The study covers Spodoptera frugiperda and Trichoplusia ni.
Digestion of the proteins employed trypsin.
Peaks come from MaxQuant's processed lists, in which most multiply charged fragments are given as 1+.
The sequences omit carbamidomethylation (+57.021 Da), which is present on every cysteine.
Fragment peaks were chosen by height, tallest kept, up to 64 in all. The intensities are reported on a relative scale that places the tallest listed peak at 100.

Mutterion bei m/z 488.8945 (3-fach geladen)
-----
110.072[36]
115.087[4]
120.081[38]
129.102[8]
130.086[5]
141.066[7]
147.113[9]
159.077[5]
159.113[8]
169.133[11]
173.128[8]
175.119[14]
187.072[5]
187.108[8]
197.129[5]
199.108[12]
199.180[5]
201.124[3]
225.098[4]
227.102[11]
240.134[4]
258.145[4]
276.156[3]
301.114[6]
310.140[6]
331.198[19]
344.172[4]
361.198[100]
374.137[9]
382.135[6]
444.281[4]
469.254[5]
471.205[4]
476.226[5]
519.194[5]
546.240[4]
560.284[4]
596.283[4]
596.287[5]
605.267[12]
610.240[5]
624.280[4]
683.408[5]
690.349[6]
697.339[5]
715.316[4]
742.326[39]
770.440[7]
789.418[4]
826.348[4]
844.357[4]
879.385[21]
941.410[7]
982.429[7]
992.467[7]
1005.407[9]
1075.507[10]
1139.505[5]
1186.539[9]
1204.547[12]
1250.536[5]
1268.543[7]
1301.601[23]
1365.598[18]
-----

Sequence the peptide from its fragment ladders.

Precursor record: m/z 488.8945 | charge 3+ | neutral mass 1463.662 Da.

y series (read from the C-terminus; start 19.018, water plus a proton):
y1 175.119: +156.101 = R
y2 361.198: +186.079 = W
y3 476.226: +115.028 = D
y4 605.267: +129.041 = E
y5 742.326: +137.059 = H
y6 879.385: +137.059 = H
y7 992.467: +113.082 = L/I
y8 1139.505: +147.038 = M(+15.99)
y9 1268.543: +129.038 = E
y10 1365.598: +97.055 = P
From the final y ion to the whole peptide (MH+): 99.07 = V

The matching peptide is VPEM(+15.99)LHHEDWR; 1463.662 Da is its calculated mass. These steps cannot tell L from I.

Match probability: 0.99
Annotated peaks:
110.072 → imm(H)
169.133 → a2
175.119 → y1
197.129 → b2
199.108 → int PE-CO
227.102 → int PE
344.172 → y2-NH3
361.198 → y2
374.137 → int PEM(+15.99)
382.135 → int HED
476.226 → y3
519.194 → int HHED
605.267 → y4
624.280 → int PEM(+15.99)LH
742.326 → y5
879.385 → y6
992.467 → y7
1075.507 → y8-CH4SO
1139.505 → y8
1204.547 → y9-CH4SO
1250.536 → y9-H2O
1268.543 → y9
1301.601 → y10-CH4SO
1365.598 → y10